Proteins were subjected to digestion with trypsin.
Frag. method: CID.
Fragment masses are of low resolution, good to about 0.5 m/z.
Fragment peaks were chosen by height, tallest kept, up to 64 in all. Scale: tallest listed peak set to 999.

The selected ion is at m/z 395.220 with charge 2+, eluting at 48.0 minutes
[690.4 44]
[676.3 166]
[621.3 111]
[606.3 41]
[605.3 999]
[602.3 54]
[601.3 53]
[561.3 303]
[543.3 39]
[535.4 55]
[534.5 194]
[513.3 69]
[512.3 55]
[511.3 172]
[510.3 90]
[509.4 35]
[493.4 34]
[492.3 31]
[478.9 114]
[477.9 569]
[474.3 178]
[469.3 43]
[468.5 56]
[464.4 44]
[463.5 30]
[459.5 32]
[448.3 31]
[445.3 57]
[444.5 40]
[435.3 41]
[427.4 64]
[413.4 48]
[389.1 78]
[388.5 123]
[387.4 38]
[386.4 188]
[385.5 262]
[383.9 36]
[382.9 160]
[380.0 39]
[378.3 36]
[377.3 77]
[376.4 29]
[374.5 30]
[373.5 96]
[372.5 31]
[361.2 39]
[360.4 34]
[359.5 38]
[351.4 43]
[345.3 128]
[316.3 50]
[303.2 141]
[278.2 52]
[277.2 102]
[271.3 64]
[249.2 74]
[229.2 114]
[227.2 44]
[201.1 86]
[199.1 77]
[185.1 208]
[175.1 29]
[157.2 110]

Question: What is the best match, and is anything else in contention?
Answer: IAMEGLR, probability 95%

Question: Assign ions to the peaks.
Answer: 605.3 y5 | 185.1 b2 | 474.3 y4 | 676.3 y6 | 303.2 y5^2 | 345.3 y3 | 157.2 a2 or y1-H2O | 445.3 b4 | 606.3 y5 isotope | 175.1 y1

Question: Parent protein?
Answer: Integrin-linked protein kinase (CGI_10015503, K1QR98), residues 426 to 432 (other genes whose proteins hold it: 3).

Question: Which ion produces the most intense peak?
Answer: Assignment for m/z 605.3: y5, i.e. the last 5 residues (MEGLR), charge 1+.

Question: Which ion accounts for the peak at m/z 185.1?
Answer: It is b2 at m/z 185.1: the first 2 residues (IA), charge 1+.